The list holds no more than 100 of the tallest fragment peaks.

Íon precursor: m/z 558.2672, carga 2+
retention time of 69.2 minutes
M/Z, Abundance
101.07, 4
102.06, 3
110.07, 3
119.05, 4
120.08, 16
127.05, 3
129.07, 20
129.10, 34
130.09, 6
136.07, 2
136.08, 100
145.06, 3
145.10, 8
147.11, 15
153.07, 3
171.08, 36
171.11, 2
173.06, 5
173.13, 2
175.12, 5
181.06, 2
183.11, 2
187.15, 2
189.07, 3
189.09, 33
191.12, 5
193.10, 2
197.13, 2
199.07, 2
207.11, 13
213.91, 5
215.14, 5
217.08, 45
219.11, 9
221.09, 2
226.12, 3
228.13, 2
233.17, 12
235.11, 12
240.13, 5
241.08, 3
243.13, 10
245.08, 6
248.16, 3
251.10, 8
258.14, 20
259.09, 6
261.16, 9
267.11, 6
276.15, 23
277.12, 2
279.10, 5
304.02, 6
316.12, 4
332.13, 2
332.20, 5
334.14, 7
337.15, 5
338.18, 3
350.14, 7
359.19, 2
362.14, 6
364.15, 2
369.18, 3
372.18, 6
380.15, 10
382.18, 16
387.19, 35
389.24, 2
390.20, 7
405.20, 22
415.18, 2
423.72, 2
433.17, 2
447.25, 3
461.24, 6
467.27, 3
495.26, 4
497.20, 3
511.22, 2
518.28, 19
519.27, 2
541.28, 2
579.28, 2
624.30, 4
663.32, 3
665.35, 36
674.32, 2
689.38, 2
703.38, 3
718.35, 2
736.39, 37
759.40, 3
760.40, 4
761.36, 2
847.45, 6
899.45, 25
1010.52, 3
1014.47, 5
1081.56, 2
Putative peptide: TDYAFIEEK
ID confidence: secure, 99%
Chemical formula: C51H74N10O18
Monoisotopic mass: 1114.5183 Da
Bond coverage: 8 of 8
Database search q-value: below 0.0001
Protein: FHA domain-containing protein (HCBAA847_1433, A0AAI8MN42)
Location: 162-170
Protein's organism: Helicobacter cinaedi
Neutral mass: 1114.520 Da
Interpreted peaks: 102.06 [imm E], 120.08 [imm F], 129.10 [y1-H2O], 130.09 [y1-NH3], 136.08 [imm Y], 147.11 [y1], 189.09 [a2], 191.12 [AF-CO internal], 199.07 [b2-H2O], 207.11 [YA-CO internal], 215.14 [IE-CO internal], 217.08 [b2], 219.11 [AF internal], 233.17 [FI-CO internal], 235.11 [YA internal], 241.08 [EE-H2O internal], 243.13 [IE internal], 251.10 [DY-CO internal], 258.14 [y2-H2O], 259.09 [EE internal], 261.16 [FI internal], 276.15 [y2], 279.10 [DY internal], 332.20 [AFI internal], 350.14 [DYA internal], 362.14 [b3-H2O], 372.18 [IEE internal], 380.15 [b3], 382.18 [YAF internal], 387.19 [y3-H2O], 390.20 [FIE internal], 405.20 [y3], 433.17 [b4-H2O], 461.24 [AFIE internal], 495.26 [YAFI internal], 497.20 [DYAF internal], 518.28 [y4], 665.35 [y5], 736.39 [y6], 899.45 [y7], 1014.47 [y8]

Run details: The analysed material came from Helicobacter cinaedi CCUG 18818 = ATCC BAA-847. Experimental condition: strain: ATCC BAA-847. Peptides were produced with trypsin as the protease. The spectra were recorded on Q Exactive HF.